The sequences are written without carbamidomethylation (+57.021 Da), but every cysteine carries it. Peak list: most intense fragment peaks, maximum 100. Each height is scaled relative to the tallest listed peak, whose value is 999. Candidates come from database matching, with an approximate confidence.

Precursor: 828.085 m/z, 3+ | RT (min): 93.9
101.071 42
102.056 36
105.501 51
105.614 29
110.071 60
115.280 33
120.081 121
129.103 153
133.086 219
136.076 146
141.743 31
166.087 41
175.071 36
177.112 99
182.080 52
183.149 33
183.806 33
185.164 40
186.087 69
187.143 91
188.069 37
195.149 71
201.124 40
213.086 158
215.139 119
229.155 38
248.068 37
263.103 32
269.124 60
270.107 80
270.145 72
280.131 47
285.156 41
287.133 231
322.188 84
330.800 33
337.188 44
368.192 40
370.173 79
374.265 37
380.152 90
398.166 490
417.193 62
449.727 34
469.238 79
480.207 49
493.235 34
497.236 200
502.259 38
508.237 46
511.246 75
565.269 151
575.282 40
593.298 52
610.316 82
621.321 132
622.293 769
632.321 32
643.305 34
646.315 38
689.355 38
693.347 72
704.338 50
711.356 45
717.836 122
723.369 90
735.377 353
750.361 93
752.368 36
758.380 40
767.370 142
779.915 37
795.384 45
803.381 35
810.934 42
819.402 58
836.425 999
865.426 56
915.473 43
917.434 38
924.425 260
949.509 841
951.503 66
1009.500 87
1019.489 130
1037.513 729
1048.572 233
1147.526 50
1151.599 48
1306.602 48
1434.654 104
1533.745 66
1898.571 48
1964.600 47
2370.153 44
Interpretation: SSLEKSYELPDGQVITIGNERF (prob. 99%)
Modifications: none; Calculated monoisotopic mass: 2481.2387 Da; Share of listed intensity explained: 70%; Bond coverage: 15 of 21; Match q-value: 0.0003; Neutral mass: 2481.233 Da; Residues whose order the peaks leave open: L3-E4, K5-S6, P10-G12, N19-E20
Peaks accounted for: 101.071 -> Q immonium, 102.056 -> E immonium, 120.081 -> F immonium, 136.076 -> Y immonium, 166.087 -> y1, 175.071 -> b2, 186.087 -> internal-GQ, 187.143 -> internal-IT-CO, 201.124 -> internal-SL, 213.086 -> internal-PD, 215.139 -> internal-IT, 270.107 -> internal-PDG, 270.145 -> b3-H2O, 285.156 -> internal-GQV, 322.188 -> y2, 368.192 -> y6 2+, 398.166 -> internal-PDGQ, 417.193 -> b4, 497.236 -> internal-PDGQV, 508.237 -> internal-EKSY, 565.269 -> y4, 610.316 -> internal-PDGQVI, 622.293 -> y5, 632.321 -> b6, 717.836 -> b13 2+, 723.369 -> y13 2+, 735.377 -> y6, 758.380 -> b14-H2O 2+, 767.370 -> b14 2+, 779.915 -> y14 2+, 795.384 -> b7, 819.402 -> y7-NH3, 836.425 -> y7, 865.426 -> b16-H2O 2+, 924.425 -> b8, 949.509 -> y8, 1019.489 -> b9-H2O, 1037.513 -> b9, 1048.572 -> y9, 1306.602 -> b12, 1434.654 -> b13, 1533.745 -> b14

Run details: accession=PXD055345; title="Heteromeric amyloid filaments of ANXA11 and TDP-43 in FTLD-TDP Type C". The sample originates from Homo sapiens. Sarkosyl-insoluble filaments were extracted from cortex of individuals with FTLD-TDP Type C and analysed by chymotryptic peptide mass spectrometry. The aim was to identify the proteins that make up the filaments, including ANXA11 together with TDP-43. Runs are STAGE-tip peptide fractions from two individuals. Recorded for this sample: material: prefrontal cortex, sarkosyl-insoluble filament extract; clinical group: FTLD-TDP type C; extract: sarkosyl-insoluble, chymotrypsin digest; fraction: 5. Peptides were generated by digestion with chymotrypsin. Data were collected with HCD fragmentation on Q Exactive Plus.